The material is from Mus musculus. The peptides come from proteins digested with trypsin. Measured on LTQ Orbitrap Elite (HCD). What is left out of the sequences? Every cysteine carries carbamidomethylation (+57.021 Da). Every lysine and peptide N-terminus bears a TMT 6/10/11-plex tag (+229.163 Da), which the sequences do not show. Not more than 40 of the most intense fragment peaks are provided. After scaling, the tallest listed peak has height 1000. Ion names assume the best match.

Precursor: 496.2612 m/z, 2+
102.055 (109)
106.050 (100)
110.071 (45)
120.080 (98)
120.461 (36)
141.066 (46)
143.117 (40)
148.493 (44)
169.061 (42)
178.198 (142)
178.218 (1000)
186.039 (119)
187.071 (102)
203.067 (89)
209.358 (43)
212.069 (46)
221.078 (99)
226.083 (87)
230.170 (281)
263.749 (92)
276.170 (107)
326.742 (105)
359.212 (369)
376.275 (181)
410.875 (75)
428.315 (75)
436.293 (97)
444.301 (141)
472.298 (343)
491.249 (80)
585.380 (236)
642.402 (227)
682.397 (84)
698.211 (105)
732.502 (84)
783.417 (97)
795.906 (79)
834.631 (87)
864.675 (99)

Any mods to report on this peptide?
Nope.

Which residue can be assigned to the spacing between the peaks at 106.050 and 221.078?
Spacing 115.028 -> aspartate (D), residue mass 115.027.

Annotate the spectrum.
106.050 is y1+ | 221.078 is y2+ | 359.212 is b1+ | 472.298 is b2+ | 585.380 is b3+ | 642.402 is b4+ | 203.067 is y2-H2O+ | 444.301 is a2+ | 102.055 is imm E | 230.170 is tag ion

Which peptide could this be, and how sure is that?
EILGEDS
ID confidence: almost certain, 99%
Other contenders: none

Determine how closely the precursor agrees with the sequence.
Calculated m/z: 496.2609; error: +0.6 ppm.

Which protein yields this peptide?
Dual specificity mitogen-activated protein kinase kinase 3 (Map2k3, O09110), residues 341 to 347.

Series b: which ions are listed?
b1, b2, b3 and b4.